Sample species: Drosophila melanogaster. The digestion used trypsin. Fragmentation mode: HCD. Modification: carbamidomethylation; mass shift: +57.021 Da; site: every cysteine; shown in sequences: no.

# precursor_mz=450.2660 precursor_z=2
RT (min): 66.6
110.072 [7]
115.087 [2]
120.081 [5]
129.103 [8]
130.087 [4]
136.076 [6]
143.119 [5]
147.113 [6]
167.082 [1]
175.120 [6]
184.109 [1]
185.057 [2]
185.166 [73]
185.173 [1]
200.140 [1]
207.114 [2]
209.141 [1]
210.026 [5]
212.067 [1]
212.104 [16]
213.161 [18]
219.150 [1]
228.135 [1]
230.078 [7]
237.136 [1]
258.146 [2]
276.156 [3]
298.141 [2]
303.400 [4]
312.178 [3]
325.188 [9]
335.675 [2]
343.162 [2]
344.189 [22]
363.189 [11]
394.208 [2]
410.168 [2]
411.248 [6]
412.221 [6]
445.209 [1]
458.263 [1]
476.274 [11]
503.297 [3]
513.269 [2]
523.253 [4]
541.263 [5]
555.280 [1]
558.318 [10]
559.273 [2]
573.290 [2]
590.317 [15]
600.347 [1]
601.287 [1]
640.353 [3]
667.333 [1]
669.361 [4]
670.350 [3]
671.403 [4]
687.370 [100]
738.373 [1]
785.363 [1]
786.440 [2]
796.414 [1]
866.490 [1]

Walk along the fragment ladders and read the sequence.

From precursor m/z 450.2660 and charge 2+, the neutral mass comes to 898.517 Da.

y ions: C-terminus first, starting mass water plus a proton (19.018):
y1 147.113: +128.095 = K
y2 276.156: +129.043 = E
y3 363.189: +87.033 = S
y4 476.274: +113.085 = L/I
y5 590.317: +114.043 = N
y6 687.370: +97.053 = P
y7 786.440: +99.070 = V
Final y -> MH+: 113.08 = L/I

The peptide that matches is IVPNLSEK, with a calculated mass of 898.512 Da. Note that the steps do not separate L from I.

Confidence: high, 99%
Fragment assignments: 147.113: y1 | 276.156: y2 | 363.189: y3 | 476.274: y4 | 590.317: y5 | 687.370: y6 | 344.189: y6²⁺ | 786.440: y7 | 213.161: b2 | 129.103: y1-H2O | 130.087: y1-NH3 | 258.146: y2-H2O | 458.263: y4-H2O | 573.290: y5-NH3 | 669.361: y6-H2O | 670.350: y6-NH3 | 335.675: y6-NH3²⁺ | 185.166: a2 | 184.109: int PN-CO | 200.140: int NL-CO | 212.104: int PN | 228.135: int NL | 325.188: int PNL | 412.221: int PNLS | 541.263: int PNLSE